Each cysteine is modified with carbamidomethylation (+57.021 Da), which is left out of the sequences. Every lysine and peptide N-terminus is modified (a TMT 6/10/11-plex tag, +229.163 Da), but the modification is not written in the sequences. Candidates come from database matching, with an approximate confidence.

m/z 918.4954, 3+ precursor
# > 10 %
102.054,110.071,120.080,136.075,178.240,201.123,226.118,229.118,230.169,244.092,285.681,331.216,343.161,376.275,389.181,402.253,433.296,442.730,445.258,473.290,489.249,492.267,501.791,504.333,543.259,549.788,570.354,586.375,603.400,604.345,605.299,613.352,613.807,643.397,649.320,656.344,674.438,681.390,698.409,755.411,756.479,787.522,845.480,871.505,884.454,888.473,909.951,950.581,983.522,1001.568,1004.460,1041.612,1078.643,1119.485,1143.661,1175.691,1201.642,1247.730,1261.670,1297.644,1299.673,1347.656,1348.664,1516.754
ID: TAAIGIDLGTTYSCVGVFQHGK (0.99)
Molecular formula: C117[13C]8H199N29[15N]2O36S
Calculated mass: 2752.4624 Da
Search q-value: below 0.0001
From protein: Heat shock protein family A (Hsp70) member 1B (LOC105260573, A0ABI7Y0D6)
Residues: 4-25
Precursor neutral mass: 2752.464 Da
Residues the ladder does not order: L8-G9, T10-V15, G16-V17
Fragment annotation:
| m/z | ion |
|---|---|
| 110.071 | immonium H |
| 120.080 | immonium F |
| 136.075 | immonium Y |
| 230.169 | intact tag |
| 285.681 | y3++ |
| 331.216 | b1 |
| 376.275 | y1 |
| 402.253 | b2 |
| 433.296 | y2 |
| 473.290 | b3 |
| 570.354 | y3 |
| 586.375 | b4 |
| 643.397 | b5 |
| 681.390 | y4-NH3 |
| 698.409 | y4 |
| 756.479 | b6 |
| 845.480 | y5 |
| 871.505 | b7 |
| 1001.568 | y7 |
| 1041.612 | b9 |

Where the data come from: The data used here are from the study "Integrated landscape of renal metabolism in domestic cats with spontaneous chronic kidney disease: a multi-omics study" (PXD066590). Source organism: Felis catus. Tissue bead-beaten in RIPA, spiked with beta-lactoglobulin, reduced, alkylated, acetone precipitated, trypsin/Lys-C digested, TMT 6-plex labelled, pooled, RP and SCX cleaned; nanoLC-MS/MS on Orbitrap Fusion Lumos, three injections per TMT set. Conditions of this sample: material: kidney cortex. Proteolytic enzyme: trypsin. The instrument was Orbitrap Fusion Lumos.